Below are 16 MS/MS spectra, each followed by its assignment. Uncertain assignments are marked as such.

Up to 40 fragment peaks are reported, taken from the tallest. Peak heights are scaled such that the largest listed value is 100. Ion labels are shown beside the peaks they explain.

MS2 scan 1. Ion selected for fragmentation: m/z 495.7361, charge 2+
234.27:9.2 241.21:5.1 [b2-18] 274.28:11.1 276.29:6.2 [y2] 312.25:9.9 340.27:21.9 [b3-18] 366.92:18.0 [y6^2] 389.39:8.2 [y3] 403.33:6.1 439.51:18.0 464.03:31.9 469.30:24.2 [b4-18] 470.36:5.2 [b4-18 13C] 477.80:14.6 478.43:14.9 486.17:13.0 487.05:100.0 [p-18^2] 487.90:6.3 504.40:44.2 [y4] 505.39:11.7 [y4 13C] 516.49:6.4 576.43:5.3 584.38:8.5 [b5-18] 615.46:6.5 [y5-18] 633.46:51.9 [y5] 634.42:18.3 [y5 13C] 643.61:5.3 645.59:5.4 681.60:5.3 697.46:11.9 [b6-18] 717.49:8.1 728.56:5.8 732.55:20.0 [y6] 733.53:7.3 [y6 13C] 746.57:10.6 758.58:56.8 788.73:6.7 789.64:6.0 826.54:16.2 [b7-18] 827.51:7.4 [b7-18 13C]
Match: EEVEDLEK
Probability correct: 0.95
Elemental formula: C41H67N9O19 | Matched intensity: 60% | Precursor neutral mass: 989.458 Da | Order not shown by the fragments: E7-K8

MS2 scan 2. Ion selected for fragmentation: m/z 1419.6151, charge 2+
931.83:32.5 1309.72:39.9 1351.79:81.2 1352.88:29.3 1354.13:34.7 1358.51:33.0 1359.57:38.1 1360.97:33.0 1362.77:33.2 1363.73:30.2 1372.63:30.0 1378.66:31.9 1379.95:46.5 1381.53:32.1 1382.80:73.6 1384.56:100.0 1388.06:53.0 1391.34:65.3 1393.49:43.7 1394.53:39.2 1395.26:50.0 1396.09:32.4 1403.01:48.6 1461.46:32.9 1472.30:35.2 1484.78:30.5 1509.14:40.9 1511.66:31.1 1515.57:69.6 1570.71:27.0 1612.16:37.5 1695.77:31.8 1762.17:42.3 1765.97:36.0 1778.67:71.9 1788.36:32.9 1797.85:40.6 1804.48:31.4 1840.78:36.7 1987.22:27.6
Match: unassigned
Precursor neutral mass: 2837.216 Da

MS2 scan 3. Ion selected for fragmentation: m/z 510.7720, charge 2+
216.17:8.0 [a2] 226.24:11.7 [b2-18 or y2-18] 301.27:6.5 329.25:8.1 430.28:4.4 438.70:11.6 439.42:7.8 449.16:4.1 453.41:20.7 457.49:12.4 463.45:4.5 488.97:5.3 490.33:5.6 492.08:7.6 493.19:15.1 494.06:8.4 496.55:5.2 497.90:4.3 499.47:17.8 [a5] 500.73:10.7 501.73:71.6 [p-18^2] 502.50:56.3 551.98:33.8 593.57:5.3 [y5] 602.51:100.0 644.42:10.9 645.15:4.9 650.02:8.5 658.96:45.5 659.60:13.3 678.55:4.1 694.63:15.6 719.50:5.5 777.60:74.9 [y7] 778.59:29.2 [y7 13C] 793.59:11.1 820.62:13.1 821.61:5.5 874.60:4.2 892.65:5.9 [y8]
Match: KDPSVSYPK
Probability correct: 0.55
Other contenders: NEGEALFLK (prob. 0.05)
The evidence is split between these peptides.
Precursor neutral mass: 1019.529 Da

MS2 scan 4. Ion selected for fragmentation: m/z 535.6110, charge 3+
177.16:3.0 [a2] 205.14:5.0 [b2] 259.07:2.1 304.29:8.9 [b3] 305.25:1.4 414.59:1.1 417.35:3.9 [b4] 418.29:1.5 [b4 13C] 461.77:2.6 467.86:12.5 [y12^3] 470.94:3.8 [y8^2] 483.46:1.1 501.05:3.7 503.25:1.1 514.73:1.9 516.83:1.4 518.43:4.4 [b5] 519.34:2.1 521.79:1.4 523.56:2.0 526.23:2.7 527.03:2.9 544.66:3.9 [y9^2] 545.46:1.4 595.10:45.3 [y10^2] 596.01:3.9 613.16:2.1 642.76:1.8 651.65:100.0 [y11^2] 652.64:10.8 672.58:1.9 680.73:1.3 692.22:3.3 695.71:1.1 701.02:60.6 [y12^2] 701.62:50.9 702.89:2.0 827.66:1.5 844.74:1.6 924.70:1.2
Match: GFVITFINTEGNHR
Probability correct: 0.95
Elemental formula: C72H109N21O21 | Matched intensity: 69% | Precursor neutral mass: 1603.811 Da | Order not shown by the fragments: G1-F2, I7-R14

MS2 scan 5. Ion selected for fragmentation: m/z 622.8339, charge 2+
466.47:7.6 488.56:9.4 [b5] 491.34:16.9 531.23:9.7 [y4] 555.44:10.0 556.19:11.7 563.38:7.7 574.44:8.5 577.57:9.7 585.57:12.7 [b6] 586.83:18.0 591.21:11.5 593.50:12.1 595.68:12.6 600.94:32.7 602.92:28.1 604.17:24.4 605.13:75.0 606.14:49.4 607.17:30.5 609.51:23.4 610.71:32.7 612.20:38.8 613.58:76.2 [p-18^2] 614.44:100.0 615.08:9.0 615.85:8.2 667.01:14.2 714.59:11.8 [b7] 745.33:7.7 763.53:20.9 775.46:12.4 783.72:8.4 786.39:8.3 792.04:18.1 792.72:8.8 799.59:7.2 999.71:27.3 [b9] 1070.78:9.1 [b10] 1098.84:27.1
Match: STSVLPEREAR
Probability correct: 0.35
Other contenders: VIEDVDKDRR (prob. 0.05)
The evidence is split between these peptides.
Precursor neutral mass: 1243.653 Da

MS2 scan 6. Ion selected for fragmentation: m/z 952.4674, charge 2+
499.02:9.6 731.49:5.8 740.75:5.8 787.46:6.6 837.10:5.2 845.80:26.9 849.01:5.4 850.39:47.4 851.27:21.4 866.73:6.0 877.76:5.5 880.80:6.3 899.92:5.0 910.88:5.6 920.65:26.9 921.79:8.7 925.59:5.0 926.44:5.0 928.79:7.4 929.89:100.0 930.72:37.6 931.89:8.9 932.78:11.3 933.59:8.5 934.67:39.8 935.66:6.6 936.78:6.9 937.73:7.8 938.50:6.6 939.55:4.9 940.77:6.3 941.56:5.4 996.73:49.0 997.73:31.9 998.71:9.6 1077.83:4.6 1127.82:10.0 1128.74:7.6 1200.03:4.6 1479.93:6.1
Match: unidentified
Precursor neutral mass: 1902.920 Da

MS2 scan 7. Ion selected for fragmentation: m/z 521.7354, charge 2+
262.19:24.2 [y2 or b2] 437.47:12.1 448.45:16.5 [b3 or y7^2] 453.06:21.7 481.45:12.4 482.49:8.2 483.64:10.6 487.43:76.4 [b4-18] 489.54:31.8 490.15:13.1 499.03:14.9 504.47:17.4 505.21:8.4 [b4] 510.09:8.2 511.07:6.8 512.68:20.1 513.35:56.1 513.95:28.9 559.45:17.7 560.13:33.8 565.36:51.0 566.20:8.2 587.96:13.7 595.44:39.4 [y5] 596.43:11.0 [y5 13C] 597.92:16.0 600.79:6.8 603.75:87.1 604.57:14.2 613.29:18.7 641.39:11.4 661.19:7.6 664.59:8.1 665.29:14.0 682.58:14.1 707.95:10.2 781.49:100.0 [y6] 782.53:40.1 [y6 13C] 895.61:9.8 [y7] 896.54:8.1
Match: FNWGEFDK
Probability correct: 0.75
Precursor neutral mass: 1041.456 Da

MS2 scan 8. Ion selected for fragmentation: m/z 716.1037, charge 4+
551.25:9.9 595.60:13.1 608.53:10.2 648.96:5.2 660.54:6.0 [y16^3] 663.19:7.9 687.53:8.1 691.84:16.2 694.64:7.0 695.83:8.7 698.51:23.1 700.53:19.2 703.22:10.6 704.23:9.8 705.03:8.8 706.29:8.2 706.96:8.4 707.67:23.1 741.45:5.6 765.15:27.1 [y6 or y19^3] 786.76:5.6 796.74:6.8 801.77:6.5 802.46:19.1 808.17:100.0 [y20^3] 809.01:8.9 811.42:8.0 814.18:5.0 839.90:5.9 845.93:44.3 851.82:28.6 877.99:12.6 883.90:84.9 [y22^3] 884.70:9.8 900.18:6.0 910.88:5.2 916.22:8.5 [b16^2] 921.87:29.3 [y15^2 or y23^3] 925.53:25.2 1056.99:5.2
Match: VNNIEAEIHHLDLM(ox)KGEHQTPEYK
Probability correct: 0.65
Precursor neutral mass: 2860.386 Da

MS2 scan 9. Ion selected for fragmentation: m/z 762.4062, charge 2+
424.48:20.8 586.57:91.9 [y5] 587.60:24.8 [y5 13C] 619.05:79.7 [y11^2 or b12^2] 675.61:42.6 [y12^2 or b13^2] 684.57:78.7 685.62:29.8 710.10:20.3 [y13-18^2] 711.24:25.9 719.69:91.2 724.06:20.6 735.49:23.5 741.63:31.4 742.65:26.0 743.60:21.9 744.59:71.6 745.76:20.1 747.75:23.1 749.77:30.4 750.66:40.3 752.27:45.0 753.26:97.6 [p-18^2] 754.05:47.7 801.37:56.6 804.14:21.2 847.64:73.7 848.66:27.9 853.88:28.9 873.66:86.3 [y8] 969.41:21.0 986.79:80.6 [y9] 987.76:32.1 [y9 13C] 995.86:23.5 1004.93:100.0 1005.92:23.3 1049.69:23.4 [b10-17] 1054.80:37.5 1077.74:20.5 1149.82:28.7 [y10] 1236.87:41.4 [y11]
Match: SSISYIDGDKGILR
Probability correct: 0.85
Elemental formula: C66H110N18O23 | Matched intensity: 38% | Precursor neutral mass: 1522.798 Da | Order not shown by the fragments: S1-I3, D7-D9, K10-R14

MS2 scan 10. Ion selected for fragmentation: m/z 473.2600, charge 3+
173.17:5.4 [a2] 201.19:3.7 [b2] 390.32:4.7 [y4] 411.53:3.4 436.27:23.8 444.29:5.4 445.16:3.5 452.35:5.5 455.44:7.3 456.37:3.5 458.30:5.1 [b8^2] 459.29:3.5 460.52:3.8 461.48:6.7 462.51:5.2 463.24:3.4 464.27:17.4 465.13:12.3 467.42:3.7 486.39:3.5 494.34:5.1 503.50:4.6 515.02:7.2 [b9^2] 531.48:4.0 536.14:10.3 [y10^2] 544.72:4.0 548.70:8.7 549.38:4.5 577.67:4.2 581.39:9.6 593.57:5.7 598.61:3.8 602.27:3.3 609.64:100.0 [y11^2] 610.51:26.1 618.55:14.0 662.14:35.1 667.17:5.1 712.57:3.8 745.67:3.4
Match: TVM(ox)FLHGLLGSAR
Probability correct: 0.50
Precursor neutral mass: 1416.758 Da

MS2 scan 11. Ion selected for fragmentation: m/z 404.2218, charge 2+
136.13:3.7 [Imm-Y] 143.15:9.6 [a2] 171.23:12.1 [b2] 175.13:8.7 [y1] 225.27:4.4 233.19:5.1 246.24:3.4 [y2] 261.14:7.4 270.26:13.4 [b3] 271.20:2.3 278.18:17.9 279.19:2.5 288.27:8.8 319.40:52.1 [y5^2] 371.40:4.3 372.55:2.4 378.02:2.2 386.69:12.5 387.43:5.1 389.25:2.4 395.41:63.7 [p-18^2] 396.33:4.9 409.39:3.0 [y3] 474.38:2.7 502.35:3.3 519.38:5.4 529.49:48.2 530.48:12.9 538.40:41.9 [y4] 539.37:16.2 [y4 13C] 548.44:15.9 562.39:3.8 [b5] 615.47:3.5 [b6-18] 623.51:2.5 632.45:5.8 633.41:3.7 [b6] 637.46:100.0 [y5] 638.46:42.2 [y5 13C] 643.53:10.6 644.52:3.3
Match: GIVEYAR
Probability correct: 0.70
Precursor neutral mass: 806.429 Da

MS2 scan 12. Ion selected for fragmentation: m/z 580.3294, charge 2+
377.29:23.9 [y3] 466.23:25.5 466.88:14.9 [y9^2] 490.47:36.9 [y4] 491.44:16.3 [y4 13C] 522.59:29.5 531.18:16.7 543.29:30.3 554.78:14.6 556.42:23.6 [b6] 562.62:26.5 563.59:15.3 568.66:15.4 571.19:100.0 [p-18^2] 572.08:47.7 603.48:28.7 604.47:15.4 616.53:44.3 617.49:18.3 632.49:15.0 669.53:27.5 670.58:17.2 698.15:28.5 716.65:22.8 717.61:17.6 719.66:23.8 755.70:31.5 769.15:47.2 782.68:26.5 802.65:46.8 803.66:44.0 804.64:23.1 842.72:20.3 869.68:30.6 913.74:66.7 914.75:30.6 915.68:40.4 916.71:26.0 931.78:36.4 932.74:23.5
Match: INGGITNIMVK
Probability correct: 0.35
Other contenders: GGSQLLILSDR selected as M+1 (prob. 0.20)
The evidence is split between these peptides.
Precursor neutral mass: 1158.644 Da

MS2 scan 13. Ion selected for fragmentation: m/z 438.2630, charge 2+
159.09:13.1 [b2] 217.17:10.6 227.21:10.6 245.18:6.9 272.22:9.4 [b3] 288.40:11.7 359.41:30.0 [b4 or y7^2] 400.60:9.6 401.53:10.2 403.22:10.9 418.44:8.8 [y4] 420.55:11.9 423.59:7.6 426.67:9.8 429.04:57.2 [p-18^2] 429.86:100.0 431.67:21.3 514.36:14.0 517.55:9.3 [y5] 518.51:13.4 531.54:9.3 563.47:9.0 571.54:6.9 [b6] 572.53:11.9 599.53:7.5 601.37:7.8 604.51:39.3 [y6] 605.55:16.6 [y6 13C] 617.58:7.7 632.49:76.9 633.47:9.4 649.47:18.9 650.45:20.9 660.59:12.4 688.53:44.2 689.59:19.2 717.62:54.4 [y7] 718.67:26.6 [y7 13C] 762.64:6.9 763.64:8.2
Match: SALSVLGTK
Probability correct: 0.70
Precursor neutral mass: 874.511 Da

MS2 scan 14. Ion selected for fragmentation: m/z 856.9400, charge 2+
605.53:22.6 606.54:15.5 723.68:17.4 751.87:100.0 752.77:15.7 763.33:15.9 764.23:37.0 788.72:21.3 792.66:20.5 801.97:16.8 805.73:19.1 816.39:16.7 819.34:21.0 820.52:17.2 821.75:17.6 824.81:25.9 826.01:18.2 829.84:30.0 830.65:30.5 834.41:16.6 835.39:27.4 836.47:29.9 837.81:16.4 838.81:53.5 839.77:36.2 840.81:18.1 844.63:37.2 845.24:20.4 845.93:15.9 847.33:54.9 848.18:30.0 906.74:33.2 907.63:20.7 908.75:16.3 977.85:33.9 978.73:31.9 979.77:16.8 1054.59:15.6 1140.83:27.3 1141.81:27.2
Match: no reliable match
Precursor neutral mass: 1711.865 Da

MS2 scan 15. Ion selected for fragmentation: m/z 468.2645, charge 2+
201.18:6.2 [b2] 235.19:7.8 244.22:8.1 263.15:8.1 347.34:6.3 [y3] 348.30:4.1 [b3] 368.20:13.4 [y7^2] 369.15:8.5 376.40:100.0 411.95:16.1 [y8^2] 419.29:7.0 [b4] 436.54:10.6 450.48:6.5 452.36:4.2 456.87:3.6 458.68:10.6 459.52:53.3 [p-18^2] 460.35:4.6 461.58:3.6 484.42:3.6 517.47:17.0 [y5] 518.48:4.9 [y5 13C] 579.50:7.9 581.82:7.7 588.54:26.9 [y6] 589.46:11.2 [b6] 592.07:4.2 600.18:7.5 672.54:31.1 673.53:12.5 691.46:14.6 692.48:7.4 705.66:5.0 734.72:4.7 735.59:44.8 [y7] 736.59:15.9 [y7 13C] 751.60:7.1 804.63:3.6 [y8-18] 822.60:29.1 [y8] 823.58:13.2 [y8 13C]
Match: ISM(ox)AGLSLK
Probability correct: 0.90
Elemental formula: C40H74N10O13S | Matched intensity: 49% | Precursor neutral mass: 934.514 Da | Order not shown by the fragments: G5-L6, S7-K9

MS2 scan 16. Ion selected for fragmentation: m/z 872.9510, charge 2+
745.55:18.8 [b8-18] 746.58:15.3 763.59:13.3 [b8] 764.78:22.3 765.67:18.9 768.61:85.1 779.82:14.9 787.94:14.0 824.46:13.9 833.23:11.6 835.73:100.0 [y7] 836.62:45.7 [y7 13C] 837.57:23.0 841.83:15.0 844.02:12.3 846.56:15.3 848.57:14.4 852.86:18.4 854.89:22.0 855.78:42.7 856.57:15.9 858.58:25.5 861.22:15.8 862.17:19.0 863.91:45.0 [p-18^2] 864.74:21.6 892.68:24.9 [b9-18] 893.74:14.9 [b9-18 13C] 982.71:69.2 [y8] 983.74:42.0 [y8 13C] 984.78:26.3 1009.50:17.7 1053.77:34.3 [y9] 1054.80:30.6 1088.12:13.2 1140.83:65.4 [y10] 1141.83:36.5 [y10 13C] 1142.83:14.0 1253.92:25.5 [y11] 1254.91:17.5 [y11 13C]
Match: IGTGYLSAFPTSLFDR
Probability correct: 0.90
Elemental formula: C81H121N19O24 | Matched intensity: 50% | Precursor neutral mass: 1743.887 Da | Order not shown by the fragments: I1-Y5, P10-R16

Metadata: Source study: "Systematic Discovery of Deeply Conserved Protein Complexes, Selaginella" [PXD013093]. Sample from Selaginella moellendorffii. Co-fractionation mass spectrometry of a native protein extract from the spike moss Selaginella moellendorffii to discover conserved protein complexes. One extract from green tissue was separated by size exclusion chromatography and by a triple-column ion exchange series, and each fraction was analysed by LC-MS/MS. Native extract in Tris/NaCl/NP40 buffer; SEC or triple-column ion exchange (PolyWax, PolyWax, PolyCAT) HPLC fractionation; SP3 or ultrafiltration buffer exchange, reduction/alkylation, trypsin digest, C18 desalting; 75 min data-dependent LC-MS/MS on Orbitrap Fusion/Lumos. Enzymatic digestion was performed using trypsin. The data come from Orbitrap Fusion Lumos. Expect fragment mass errors of up to 0.5 m/z.